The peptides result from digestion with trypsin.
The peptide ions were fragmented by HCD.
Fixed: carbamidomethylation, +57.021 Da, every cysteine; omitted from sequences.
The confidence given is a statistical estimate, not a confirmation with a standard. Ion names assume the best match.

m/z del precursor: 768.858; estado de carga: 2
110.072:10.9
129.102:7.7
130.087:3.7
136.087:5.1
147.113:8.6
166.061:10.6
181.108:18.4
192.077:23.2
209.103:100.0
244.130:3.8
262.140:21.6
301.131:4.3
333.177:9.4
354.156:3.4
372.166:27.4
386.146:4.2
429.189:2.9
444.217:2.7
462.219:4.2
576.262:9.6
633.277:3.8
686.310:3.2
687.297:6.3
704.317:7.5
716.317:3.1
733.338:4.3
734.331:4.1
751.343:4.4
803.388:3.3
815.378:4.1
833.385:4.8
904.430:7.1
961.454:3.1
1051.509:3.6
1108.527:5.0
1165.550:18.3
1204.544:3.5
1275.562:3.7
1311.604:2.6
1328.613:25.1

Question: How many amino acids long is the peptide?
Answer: Peptide length = 14 residues.

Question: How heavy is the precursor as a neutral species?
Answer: Neutral mass: 1535.701 Da; formula: (m/z − 1.00728) × 2.

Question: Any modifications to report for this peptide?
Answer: Yes. On the peptide: deamidation on N13.

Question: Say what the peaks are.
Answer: {"y1+": 147.113, "y2+": 262.140, "y3+": 333.177, "y4+": 462.219, "y5+": 576.262, "y6+": 704.317, "y7+": 803.388, "y8+": 904.430, "y9+": 1051.509, "y10+": 1108.527, "y11+": 1165.550, "y12+": 1328.613, "y13++": 733.338, "b2+": 209.103, "b3+": 372.166, "b4+": 429.189, "b6+": 633.277, "b7+": 734.331, "b8+": 833.385, "b9+": 961.454, "b11+": 1204.544, "y1-H2O+": 129.102, "y1-NH3+": 130.087, "y2-H2O+": 244.130, "y6-H2O+": 686.310, "y6-NH3+": 687.297, "b3-H2O+": 354.156, "b7-H2O+": 716.317, "b8-H2O+": 815.378, "a2+": 181.108, "internal HY": 301.131, "imm(H)": 110.072}

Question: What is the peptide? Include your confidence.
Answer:
1. AHYGGFTVQNEAN[Deamidated]K, 99%

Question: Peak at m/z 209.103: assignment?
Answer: m/z 209.103 is identified as b2+, representing the first 2 residues (AH), charge 1+.

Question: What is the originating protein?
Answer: Fibrinogen beta chain (FGB, P02675), residues 354 to 367.

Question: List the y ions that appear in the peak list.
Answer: y1, y2, y3, y4, y5, y6, y7, y8, y9, y10, y11, y12 and y13.